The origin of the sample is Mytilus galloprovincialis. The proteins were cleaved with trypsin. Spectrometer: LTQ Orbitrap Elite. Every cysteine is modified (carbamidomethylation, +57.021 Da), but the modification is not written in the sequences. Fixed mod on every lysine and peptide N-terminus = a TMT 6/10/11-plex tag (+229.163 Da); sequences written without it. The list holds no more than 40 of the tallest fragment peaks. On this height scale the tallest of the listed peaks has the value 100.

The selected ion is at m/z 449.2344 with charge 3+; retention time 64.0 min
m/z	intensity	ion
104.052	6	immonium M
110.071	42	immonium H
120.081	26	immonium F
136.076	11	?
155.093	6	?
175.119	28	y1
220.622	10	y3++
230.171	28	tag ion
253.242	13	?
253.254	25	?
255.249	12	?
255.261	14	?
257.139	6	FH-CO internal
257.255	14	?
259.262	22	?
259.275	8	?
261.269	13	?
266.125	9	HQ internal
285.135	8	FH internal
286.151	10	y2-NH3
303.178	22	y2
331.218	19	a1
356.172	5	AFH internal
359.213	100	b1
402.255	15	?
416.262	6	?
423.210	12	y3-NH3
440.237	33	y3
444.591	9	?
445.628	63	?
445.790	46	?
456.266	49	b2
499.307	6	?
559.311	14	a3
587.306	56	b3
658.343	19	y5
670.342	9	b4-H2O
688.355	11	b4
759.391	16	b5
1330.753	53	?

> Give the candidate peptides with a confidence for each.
{"EPMTAFHQR": 0.99}

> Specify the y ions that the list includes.
y1, y2, y3 and y5.

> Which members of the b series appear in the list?
b1, b2, b3, b4 and b5.